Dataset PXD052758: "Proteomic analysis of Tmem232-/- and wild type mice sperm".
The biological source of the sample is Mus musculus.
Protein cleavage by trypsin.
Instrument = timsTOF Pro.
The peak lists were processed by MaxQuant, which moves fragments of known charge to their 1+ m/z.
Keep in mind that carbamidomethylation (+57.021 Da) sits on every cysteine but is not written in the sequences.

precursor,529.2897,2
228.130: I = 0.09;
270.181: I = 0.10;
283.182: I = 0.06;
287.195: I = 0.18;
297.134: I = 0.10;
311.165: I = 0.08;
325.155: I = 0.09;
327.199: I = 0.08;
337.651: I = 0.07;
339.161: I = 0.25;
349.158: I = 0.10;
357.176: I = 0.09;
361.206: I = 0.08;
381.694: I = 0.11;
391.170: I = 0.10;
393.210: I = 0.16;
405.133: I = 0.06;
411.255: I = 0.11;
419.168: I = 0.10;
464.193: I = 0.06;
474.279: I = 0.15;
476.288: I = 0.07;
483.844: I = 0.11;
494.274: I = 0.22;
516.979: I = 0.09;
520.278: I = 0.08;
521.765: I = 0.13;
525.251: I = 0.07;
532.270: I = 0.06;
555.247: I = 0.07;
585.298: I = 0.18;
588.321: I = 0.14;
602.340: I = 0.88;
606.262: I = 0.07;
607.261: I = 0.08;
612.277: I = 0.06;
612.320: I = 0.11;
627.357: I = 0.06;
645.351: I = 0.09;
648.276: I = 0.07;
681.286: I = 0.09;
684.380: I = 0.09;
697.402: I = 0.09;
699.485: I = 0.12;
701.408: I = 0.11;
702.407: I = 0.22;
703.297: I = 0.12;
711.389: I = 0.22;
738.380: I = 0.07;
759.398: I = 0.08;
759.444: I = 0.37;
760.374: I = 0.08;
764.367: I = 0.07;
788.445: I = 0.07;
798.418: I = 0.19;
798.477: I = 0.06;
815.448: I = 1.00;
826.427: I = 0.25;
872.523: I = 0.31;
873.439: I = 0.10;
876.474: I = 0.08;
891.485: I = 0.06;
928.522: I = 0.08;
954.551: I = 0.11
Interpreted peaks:
474.279,y3 +WLR
602.340,y4 +Q
701.408,y5 +V
815.448,y6 +N
928.522,y7 +L
357.176,b3 +ELN
684.380,y5-NH3
798.418,y6-NH3
339.161,b3-H2O
520.278,parent-H2O²⁺
327.199,internal LNV
Suggested sequence: ELNVQWLR
Chance of being right: 0.99
Chemical formula: C48H76N14O13
Error: -6.4 ppm
Matched intensity: 34%
Cleavages seen: 5 of 7
Protein match: ATP-binding cassette sub-family B member 5 (Abcb5, B5X0E4)
Location: 1084-1091
Precursor neutral mass: 1056.565 Da
Order not shown by the fragments: W6-R8